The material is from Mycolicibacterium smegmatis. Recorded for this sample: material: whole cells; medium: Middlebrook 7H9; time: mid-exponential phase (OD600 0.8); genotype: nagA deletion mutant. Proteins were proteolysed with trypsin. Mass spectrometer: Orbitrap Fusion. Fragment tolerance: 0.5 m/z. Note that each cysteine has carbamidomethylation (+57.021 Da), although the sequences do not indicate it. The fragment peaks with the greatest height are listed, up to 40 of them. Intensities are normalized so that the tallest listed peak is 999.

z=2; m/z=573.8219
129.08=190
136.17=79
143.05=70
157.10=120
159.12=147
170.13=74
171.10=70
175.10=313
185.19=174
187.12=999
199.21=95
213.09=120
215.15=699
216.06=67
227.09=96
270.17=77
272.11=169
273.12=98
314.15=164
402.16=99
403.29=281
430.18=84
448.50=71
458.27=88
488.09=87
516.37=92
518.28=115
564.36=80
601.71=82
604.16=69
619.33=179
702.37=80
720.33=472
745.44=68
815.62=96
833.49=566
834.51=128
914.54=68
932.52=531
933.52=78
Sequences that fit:
* TLVLTTDVER (99%)
Modifications: none
Formula: C49H87N13O18
Calculated mass: 1145.6292 Da
Precursor mass error: +0.0 ppm
Explained intensity: 66%
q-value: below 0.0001
Observed mass: 1145.629 Da
Residues the ladder does not order: T1-L2, V8-E9
Fragment matches: 157.10 [y(1)-H2O], 175.10 [y(1)], 187.12 [a(2)], 215.15 [b(2)], 314.15 [b(3)], 403.29 [y(3)], 518.28 [y(4)], 619.33 [y(5)], 702.37 [y(6)-H2O], 720.33 [y(6)], 833.49 [y(7)], 834.51 [y(7) isotope], 914.54 [y(8)-H2O], 932.52 [y(8)], 933.52 [y(8) isotope]